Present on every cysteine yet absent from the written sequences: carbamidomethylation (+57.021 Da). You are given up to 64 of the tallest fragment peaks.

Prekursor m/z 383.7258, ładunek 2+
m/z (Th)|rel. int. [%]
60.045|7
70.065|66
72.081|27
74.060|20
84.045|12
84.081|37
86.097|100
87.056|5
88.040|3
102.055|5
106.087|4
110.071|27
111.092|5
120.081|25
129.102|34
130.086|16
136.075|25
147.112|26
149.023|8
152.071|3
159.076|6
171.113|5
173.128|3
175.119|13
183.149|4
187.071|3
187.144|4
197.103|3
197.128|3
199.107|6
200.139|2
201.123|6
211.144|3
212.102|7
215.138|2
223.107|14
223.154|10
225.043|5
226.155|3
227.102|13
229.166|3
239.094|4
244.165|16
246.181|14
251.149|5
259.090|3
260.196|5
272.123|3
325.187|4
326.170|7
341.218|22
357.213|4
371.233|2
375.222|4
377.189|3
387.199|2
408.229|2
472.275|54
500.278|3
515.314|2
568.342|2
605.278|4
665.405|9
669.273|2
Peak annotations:
147.112  y1
244.165  y2
341.218  y3
568.342  y5
199.107  b2
129.102  y1-H2O
130.086  y1-NH3
226.155  y2-H2O
74.060  a1
171.113  a2
325.187  int(PNL)
70.065  immonium P
84.081  immonium K-NH3
86.097  immonium L/I
87.056  immonium N
Possible identities:
  TPNLPPK - 0.99
Modified residues: none
Elemental formula: C35H59N9O10
Mass error: -1.9 ppm
Matched intensity: 48%
Bond coverage: 4 of 6
Measured neutral mass: 765.437 Da
Order not shown by the fragments: T1-P2, N3-L4

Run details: Derived from Schistosoma mansoni. The enzyme used for digestion was trypsin.